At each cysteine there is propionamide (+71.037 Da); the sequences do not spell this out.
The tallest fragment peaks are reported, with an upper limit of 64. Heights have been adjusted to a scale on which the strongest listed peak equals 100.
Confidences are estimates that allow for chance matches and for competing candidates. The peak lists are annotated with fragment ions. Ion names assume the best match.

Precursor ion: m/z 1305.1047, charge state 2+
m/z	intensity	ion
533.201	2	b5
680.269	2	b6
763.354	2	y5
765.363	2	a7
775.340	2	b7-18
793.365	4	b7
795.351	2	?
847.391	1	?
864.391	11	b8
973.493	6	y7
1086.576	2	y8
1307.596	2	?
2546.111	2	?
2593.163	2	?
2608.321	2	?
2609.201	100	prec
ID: CGETAFIAPQCEMIPIEWVCR
Certainty: fairly high
Monoisotopic mass: 2608.1946 Da
Explained intensity: 92%
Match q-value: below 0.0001
Protein match: Bifunctional phosphoribosylaminoimidazole carboxylase/phosphoribosylaminoimidazole succinocarboxamide synthetase (PAICS, P22234)
Organism: Homo sapiens

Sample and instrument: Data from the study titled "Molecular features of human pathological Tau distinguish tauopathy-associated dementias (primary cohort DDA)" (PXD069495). The biological source of the sample is Homo sapiens. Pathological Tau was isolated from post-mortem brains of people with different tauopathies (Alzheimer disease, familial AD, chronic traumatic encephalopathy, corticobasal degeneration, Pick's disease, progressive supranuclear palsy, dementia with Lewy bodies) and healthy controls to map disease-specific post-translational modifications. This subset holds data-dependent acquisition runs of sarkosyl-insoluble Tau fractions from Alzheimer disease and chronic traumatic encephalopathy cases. Experimental condition: material: cerebral cortex; clinical group: chronic traumatic encephalopathy; extract: sarkosyl-insoluble fraction. Protease: trypsin. Tandem mass spectra were obtained on timsTOF Pro.